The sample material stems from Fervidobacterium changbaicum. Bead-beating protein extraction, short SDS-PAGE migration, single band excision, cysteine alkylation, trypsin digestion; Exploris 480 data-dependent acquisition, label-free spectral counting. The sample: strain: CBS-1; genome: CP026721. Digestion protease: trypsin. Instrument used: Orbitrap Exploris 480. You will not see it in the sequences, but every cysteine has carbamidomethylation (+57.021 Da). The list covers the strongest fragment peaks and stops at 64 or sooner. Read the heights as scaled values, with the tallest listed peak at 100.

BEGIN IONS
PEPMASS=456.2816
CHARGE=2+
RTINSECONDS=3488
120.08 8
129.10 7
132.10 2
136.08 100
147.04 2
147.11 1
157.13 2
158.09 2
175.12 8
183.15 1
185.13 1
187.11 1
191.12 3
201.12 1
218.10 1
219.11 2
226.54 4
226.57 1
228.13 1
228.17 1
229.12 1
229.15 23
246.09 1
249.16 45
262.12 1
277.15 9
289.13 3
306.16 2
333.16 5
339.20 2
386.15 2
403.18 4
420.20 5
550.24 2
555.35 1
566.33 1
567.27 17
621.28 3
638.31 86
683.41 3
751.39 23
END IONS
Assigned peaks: 132.10 = y1; 229.15 = y2; 228.17 = b2; 555.35 = b5; 683.41 = b6; 339.20 = y3-H2O
Plausible peptides:
1) VKIDVQPL 55%
2) something unlisted 45%